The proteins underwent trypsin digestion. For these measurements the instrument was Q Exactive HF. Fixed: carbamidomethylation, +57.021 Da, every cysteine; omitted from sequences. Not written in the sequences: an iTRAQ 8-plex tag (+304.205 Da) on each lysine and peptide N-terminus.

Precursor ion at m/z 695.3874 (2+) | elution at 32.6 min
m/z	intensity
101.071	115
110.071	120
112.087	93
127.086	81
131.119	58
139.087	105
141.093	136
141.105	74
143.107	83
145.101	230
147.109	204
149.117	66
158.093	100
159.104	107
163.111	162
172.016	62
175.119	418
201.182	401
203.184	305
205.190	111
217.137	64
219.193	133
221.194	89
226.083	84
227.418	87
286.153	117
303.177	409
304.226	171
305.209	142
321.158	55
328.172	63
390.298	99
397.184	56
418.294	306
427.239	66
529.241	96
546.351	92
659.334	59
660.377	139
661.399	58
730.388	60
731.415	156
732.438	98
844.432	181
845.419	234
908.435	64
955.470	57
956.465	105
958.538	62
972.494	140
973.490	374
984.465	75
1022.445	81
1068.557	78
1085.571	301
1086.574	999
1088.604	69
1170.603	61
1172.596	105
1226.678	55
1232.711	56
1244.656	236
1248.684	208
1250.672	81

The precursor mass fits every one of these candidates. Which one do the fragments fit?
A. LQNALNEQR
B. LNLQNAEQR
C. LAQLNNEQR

Answer: A, LQNALNEQR. Matches among the b and y ions: 8 for A, 4 for B and 4 for C.

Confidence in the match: 99%
Assigned peaks: 101.071 Imm-Q; 112.087 Imm-R-NH3; 158.093 y1-NH3; 175.119 y1; 286.153 y2-NH3; 303.177 y2; 390.298 a1; 418.294 b1; 529.241 y4-NH3; 546.351 b2; 659.334 y5; 730.388 y6; 844.432 y7; 955.470 y8-NH3; 972.494 y8